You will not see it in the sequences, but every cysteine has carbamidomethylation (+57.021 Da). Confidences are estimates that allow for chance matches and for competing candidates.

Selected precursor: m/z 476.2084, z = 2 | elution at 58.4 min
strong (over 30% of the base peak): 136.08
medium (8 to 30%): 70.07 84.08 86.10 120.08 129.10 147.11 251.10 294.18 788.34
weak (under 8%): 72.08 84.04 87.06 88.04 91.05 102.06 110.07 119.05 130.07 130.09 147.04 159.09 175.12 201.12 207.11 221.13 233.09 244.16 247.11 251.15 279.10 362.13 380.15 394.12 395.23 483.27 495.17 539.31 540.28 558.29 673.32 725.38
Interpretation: YDDYTFK
Assignment confidence: firm, 99%
Other contenders: none
PTMs: none; Molecular formula: C45H58N8O15; Monoisotopic mass: 950.4022 Da; Error: +0.1 ppm; Bond coverage: 6 of 6; Residues whose order the peaks leave open: none
Interpreted peaks:
136.08 → immonium Y
84.08 → immonium K-NH3
129.10 → y1-H2O
147.11 → y1
294.18 → y2
120.08 → immonium F
788.34 → y6
251.10 → a2
130.09 → y1-NH3
673.32 → y5
395.23 → y3
558.29 → y4
279.10 → b2
88.04 → immonium D
394.12 → b3
362.13 → internal-DYT-H2O
495.17 → internal-DDYT
380.15 → internal-DYT
540.28 → y4-H2O

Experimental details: Species: Mytilus edulis. Sample conditions: material: digestive gland mitochondria; extract: phosphoprotein enrichment; treatment: normoxic control. Enzyme: trypsin. Recorded on Q Exactive.